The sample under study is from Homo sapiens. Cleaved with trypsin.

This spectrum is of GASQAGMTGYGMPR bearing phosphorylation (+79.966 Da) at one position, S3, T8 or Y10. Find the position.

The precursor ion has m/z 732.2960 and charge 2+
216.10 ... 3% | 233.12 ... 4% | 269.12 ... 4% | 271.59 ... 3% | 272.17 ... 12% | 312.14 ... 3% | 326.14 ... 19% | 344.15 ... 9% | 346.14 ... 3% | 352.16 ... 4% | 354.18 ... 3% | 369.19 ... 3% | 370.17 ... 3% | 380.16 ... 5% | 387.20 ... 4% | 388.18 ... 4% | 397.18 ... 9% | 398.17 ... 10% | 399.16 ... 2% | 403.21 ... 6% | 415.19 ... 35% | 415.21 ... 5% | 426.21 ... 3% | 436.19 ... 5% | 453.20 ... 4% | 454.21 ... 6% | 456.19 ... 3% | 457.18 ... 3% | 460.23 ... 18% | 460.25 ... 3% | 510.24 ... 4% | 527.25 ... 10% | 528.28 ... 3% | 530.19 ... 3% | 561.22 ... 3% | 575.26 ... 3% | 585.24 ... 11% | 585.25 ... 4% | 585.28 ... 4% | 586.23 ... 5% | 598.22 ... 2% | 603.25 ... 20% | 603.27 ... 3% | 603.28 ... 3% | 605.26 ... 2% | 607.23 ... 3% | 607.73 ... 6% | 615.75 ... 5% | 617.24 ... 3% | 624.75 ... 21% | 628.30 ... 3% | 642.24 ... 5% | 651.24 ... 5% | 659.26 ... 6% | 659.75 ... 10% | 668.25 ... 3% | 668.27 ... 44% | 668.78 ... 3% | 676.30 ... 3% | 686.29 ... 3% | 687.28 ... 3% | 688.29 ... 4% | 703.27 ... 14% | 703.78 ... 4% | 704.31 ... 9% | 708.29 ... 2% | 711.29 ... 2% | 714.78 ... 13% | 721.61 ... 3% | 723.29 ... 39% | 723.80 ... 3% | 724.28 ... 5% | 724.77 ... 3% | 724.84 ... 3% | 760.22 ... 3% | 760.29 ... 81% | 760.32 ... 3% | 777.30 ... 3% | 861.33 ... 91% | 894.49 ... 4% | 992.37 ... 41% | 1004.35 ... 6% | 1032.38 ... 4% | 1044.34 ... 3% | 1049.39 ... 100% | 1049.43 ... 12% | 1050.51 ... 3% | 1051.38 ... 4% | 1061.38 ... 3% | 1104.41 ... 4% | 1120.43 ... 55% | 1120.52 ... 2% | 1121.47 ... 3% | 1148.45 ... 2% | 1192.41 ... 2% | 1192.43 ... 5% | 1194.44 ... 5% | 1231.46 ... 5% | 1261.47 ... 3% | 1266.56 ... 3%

On the basis of y5 at 703.27, b8 at 704.31 and y6 at 760.29, the site that fits is Y10, not T8. The modification must be on Y10, not on S3, to fit y6 at 760.29, y7 at 861.33 and y9 at 1049.39. Result: site Y10, GASQAGMTGY(ph)GMPR.

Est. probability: 99%
Interpreted peaks: y2 (272.17) | b4-H2O (326.14) | b4 (344.15) | a5 (387.20) | b5-H2O (397.18) | b5-NH3 (398.17) | y3 (403.21) | b5 (415.19) | b6-H2O (454.21) | y4 (460.23) | a7 (575.26) | b7-H2O (585.24) | b7-NH3 (586.23) | b7 (603.25) | y11-H2O^2 (615.75) | y11^2 (624.75) | y12-H2O^2 (659.26) | y12-NH3^2 (659.75) | y12^2 (668.27) | b8-H2O (686.29) | b8-NH3 (687.28) | y5 (703.27) | y13^2 (703.78) | b8 (704.31) | parent-H2O^2 (723.29) | y6 (760.29) | y7 (861.33) | y8 (992.37) | b10 (1004.35) | y9-NH3 (1032.38) | b11-NH3 (1044.34) | y9 (1049.39) | b11 (1061.38) | y10 (1120.43) | b12 (1192.41) | y11-NH3 (1231.46)